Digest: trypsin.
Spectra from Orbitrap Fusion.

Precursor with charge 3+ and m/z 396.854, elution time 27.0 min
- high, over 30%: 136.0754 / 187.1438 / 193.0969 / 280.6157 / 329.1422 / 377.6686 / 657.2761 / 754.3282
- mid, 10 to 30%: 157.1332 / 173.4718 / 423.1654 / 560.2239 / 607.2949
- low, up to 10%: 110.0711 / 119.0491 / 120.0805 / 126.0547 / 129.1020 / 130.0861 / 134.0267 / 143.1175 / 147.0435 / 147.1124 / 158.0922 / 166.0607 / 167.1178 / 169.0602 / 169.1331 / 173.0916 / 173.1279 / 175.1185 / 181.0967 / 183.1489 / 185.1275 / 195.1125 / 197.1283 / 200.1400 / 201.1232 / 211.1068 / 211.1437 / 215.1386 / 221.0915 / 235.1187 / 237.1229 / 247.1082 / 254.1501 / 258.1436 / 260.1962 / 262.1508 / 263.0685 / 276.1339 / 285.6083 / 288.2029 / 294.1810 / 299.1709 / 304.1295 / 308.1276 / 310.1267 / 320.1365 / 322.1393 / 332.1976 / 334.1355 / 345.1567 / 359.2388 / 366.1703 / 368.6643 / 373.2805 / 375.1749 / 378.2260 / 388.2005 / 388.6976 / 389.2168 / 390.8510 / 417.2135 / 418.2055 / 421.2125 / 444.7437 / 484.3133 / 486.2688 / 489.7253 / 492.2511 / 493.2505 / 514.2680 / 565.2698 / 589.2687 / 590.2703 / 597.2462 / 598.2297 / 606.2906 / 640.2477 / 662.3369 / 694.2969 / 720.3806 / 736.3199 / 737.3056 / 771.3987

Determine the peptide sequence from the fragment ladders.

With m/z 396.854 and charge 3+, the precursor has a neutral mass of 1187.540 Da.

Starting from water plus a proton (19.018), the y series reads from the C-terminus:
y1 175.1185: +156.1007 = R
y2 262.1508: +87.0323 = S
y3 423.1654: +161.0146 = C(+58.01)
y4 560.2239: +137.0585 = H
y5 657.2761: +97.0522 = P
y6 754.3282: +97.0521 = P
Last y ion to MH+: 434.22 = an unassigned stretch

The b-ion series, read from the N-terminus, with a start of 1.007 (one proton):
b2 221.0915: +220.0842 = possibly G + Y
b3 322.1393: +101.0478 = T

Given the precursor mass, the b ion at 322.1393 and the y ion at 754.3282 break bonds that are 113.09 apart: L/I

These singly charged ions give only part of the sequence: [gap 220.0842]TLPPHC[+58.0055]SR. I and L are not distinguished.

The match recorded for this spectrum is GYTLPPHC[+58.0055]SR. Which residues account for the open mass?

220.0842 = GY (calculated 220.085)
Total: 1187.539 Da calculated, 1187.540 Da from the precursor.

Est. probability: 99%
Assignments: 377.6686: y6 2+ | 136.0754: imm(Y) | 193.0969: a2 | 657.2761: y5 | 329.1422: y5 2+ | 754.3282: y6 | 187.1438: internal TL-CO | 280.6157: y4 2+ | 560.2239: y4 | 423.1654: y3 | 110.0711: imm(H) | 197.1283: internal TL-H2O | 221.0915: b2 | 175.1185: y1 | 215.1386: internal TL | 235.1187: internal PH | 183.1489: internal LP-CO | 195.1125: internal PP | 262.1508: y2 | 304.1295: b3-H2O | 737.3056: y6-NH3 | 322.1393: b3 | 514.2680: b5-H2O | 368.6643: y6-H2O 2+ | 320.1365: y5-H2O 2+ | 736.3199: y6-H2O | 417.2135: b4-H2O | 640.2477: y5-NH3 | 211.1437: internal LP | 167.1178: internal PP-CO | 390.8510: parent-H2O 3+ | 158.0922: y1-NH3